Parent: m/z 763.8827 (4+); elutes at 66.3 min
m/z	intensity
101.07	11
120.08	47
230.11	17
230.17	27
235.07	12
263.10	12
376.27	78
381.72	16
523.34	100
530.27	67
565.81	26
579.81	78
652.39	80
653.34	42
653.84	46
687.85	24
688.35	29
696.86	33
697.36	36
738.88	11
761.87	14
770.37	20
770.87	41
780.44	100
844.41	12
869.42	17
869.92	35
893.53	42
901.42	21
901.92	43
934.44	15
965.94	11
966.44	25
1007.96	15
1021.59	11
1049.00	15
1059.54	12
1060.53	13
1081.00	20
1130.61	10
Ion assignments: [(376.27, "y1 +K[+229.1629]"), (523.34, "y2 +F"), (652.39, "y3 +E"), (780.44, "y4 +Q"), (893.53, "y5 +I"), (1021.59, "y6 +Q"), (1059.54, "b9"), (530.27, "b9^2"), (579.81, "b10^2 +V"), (653.34, "b11^2 +F"), (696.86, "b12^2 +S"), (770.37, "b13^2 +M[+15.9949]"), (901.42, "b15^2 +FD"), (965.94, "b16^2 +Q[+0.9840]"), (381.72, "y4-H2O^2"), (687.85, "b12-H2O^2"), (688.35, "b12-NH3^2"), (761.87, "b13-NH3^2"), (1007.96, "b17-NH3^2"), (230.11, "int. TQ"), (235.07, "int. SM[+15.9949]"), (263.10, "int. FD"), (101.07, "imm(Q)"), (120.08, "imm(F)"), (230.17, "whole tag"), (653.84, "b11^2 isotope"), (697.36, "b12^2 isotope"), (901.92, "b15^2 isotope"), (966.44, "b16^2 isotope"), (1060.53, "b9 isotope")]
Proposed peptide: [+229.1629]-RAGAEGSSNVFSM[+15.9949]FDQ[+0.9840]TQIQEFK[+229.1629]
How sure: 0.50
Other candidates: [+229.1629]-RAGAEGSSNVFSM[+15.9949]FDQTQIQEFK[+229.1629] via the M+1 peak 0.45
The 1 Da shift has two readings: isotope or deamidation.
Species: Mus musculus

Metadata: Organism: Mus musculus. Recorded for this sample: strain: C57BL/6J; material: quadriceps muscle; extract: TiO2 phosphopeptide enrichment (acetyl-lysine flow-through); sex: female; mixed groups: young, aged, aged + Corylin, pooled reference. The protease used was trypsin. The mass spectrometer used for acquisition was Orbitrap Fusion Lumos.